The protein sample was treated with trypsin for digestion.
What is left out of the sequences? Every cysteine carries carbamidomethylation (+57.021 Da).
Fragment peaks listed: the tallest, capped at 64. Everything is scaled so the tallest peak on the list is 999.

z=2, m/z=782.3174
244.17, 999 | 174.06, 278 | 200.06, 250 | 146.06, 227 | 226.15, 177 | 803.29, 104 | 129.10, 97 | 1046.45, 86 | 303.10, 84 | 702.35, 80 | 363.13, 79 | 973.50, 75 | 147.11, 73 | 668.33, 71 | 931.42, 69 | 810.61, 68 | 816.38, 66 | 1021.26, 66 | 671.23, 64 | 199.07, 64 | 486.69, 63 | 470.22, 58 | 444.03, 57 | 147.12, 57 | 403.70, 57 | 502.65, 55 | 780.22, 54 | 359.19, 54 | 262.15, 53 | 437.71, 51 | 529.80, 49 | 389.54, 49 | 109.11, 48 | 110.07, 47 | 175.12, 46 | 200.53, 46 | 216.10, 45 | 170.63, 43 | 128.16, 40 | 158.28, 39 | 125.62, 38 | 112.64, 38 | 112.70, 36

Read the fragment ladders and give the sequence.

Precursor: m/z 782.3174; charge: 2+; neutral mass: 1562.620 Da.

Starting from water plus a proton (19.018), the y series reads from the C-terminus:
y1 147.11: +128.09 = K
y2 244.17: +97.06 = P
y3 359.19: +115.02 = D
y? 702.35: +343.16 = an unassigned stretch
y? 816.38: +114.03 = N
y? 931.42: +115.04 = D
y? 1046.45: +115.03 = D
MH+ minus the last y ion: 517.18 = an unassigned stretch

b series from the N-terminal end, starting value H+ (1.007):
b1 174.06: +173.05 = M with the terminal +42.01
b2 303.10: +129.04 = E

Joining the ladders at b 303.10 and y 1046.45: 215.08 = maybe N + T, or Q + S; order not shown

Combined: (ac)-ME<215.08>DDN<343.16>DPK. These steps give only the mass of each gap.

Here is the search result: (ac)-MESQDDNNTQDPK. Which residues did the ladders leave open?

215.08: SQ, 215.091 by calculation
343.16: NTQ, 343.149 by calculation
Peptide mass: 1562.615 Da (calculated).

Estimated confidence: firm
Fragment annotation: [(129.10, "y1-H2O"), (146.06, "a1"), (147.11, "y1"), (174.06, "b1"), (216.10, "SQ internal"), (226.15, "y2-H2O"), (244.17, "y2"), (303.10, "b2"), (359.19, "y3"), (470.22, "y4-NH3"), (702.35, "y6"), (816.38, "y7"), (931.42, "y8"), (1046.45, "y9")]